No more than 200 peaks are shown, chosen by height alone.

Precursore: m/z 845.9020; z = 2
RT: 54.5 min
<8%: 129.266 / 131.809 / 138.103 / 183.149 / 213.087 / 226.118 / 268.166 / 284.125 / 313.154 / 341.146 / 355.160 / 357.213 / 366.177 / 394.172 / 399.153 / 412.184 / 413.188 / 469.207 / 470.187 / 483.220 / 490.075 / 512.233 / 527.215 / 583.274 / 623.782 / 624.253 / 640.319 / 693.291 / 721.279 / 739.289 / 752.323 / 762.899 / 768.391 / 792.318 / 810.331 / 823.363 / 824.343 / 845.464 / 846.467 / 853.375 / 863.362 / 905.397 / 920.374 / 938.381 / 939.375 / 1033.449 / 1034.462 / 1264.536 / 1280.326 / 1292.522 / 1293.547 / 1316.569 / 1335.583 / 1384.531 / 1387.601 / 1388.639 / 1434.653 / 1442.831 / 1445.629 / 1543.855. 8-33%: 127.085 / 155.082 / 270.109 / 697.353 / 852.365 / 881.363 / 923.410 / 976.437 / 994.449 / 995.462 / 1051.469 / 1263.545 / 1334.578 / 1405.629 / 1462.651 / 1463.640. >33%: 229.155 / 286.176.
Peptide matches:
- IPEGDAGPDAAGPDAAGPL: 99%
Molecular formula: C72H111N19O28
Theoretical neutral mass: 1689.7846 Da
Mass error: +2.9 ppm
Matched intensity: 70%
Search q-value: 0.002
Protein match: Carboxypeptidase D (CPD, O75976)
Location: 107-125
Protein's organism: Homo sapiens
Measured neutral mass: 1689.789 Da
Residues the ladder does not order: I1-D5, G7-D9, P13-D14, P18-L19
Interpreted peaks: 155.08 internal GP | 183.15 a2+ | 213.09 internal PD | 226.12 internal AGP | 229.16 y2+ | 268.17 y3-H2O+ | 270.11 internal GPD | 284.13 internal PEG | 286.18 y3+ | 341.15 internal DAGP | 355.16 internal PDAA | 357.21 y4+ | 399.15 internal PEGD | 412.18 internal PDAAG | 413.19 internal PDAAG M+1 | 470.19 internal PEGDA | 512.23 b5+ | 583.27 b6+ | 640.32 y7+ | 697.35 y8+ | 768.39 y9+ | 852.37 b9+ | 853.38 b9+ M+1 | 905.40 b10-H2O+ | 923.41 b10+ | 976.44 b11-H2O+ | 994.45 b11+ | 1033.45 b12-H2O+ | 1051.47 b12+ | 1263.55 b14+ | 1316.57 b15-H2O+ | 1334.58 b15+ | 1335.58 b15+ M+1 | 1387.60 b16-H2O+ | 1405.63 b16+ | 1434.65 a17+ | 1462.65 b17+

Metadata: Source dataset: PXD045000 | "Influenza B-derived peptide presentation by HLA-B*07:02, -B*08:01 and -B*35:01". Sample from Homo sapiens. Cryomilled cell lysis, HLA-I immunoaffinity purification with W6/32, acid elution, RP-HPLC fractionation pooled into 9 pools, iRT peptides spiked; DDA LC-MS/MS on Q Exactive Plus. Conditions of this sample: strain: C1R.B*07:02; material: B-lymphoblastoid cells; genotype: transfected with HLA-B*07:02; treatment: uninfected; extract: HLA class I peptides immunopurified with W6/32 antibody; fraction: pool 4. Enzyme: none (no digestion step).